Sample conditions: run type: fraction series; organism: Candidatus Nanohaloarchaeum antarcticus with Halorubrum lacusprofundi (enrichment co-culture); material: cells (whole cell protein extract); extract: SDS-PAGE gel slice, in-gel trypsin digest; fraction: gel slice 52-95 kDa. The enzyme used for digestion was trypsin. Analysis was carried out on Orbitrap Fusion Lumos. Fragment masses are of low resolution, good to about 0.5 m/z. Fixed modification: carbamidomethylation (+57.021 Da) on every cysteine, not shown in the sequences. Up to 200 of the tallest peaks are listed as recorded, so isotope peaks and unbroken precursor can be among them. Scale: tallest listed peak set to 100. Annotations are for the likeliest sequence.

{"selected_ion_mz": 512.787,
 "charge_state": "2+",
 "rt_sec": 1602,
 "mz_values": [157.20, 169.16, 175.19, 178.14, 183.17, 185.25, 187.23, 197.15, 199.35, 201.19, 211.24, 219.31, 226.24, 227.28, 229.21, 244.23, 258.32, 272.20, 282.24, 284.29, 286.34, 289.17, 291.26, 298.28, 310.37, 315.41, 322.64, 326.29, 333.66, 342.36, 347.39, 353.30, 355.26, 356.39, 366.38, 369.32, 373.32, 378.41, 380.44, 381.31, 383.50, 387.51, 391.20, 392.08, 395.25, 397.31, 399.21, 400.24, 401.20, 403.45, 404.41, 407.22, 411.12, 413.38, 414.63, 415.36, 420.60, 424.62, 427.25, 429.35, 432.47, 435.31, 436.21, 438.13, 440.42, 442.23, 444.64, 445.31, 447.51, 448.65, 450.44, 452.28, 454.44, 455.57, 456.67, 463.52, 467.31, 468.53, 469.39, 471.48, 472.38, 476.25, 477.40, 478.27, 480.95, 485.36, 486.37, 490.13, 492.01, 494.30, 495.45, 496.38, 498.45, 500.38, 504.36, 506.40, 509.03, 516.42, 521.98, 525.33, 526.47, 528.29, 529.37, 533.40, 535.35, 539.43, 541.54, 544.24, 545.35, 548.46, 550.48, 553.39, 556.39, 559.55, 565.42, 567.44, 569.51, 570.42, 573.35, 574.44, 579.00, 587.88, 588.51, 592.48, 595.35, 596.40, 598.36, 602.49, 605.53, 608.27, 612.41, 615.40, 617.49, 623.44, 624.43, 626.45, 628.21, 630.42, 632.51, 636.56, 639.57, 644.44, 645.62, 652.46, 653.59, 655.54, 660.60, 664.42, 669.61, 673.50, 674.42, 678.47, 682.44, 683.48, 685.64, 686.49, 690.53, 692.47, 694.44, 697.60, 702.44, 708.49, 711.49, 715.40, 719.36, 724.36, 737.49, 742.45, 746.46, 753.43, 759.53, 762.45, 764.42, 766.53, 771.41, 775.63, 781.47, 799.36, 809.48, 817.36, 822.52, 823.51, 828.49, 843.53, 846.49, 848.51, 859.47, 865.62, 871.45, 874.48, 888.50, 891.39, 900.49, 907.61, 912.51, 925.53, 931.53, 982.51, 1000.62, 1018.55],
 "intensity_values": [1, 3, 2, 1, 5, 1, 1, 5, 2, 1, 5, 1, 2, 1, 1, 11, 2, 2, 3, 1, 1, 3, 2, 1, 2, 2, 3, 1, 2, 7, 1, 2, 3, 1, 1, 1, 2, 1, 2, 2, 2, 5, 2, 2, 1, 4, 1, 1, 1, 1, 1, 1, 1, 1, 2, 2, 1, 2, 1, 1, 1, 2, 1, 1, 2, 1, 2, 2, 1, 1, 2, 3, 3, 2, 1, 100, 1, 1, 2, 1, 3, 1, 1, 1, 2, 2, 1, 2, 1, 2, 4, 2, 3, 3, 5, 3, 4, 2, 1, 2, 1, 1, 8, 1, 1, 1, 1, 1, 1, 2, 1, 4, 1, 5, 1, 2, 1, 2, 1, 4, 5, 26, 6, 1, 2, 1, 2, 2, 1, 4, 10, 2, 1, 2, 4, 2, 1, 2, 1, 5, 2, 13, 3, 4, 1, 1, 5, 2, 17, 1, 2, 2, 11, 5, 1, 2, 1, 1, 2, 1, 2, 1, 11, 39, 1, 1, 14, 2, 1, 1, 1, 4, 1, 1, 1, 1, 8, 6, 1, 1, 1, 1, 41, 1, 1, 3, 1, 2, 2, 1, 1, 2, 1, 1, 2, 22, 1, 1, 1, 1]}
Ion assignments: 244.23 y_2+ +PK, 472.38 y_4+ +VE, 529.37 y_5+ +G, 644.44 y_6+ +D, 715.40 y_7+ +A, 828.49 y_8+ +L, 925.53 y_9+ +P, 463.52 y_9++, 197.15 b_2+ +VP, 310.37 b_3+ +L, 553.39 b_6+ +ADG, 652.46 b_7+ +V, 781.47 b_8+ +E, 355.26 y_3-H2O+, 169.16 a_2+, 282.24 a_3+, 624.43 a_7+, 356.39 y_3-H2O+ iso1, 645.62 y_6+ iso1, 653.59 b_7+ iso1
Candidates, best first:
  VPLADGVEPK (prob. 0.99)
Modified residues: none
Share of listed intensity explained: 41%
Backbone bonds with an ion: 8 of 9
Precursor neutral mass: 1023.559 Da
Stretches of unproven order: P9-K10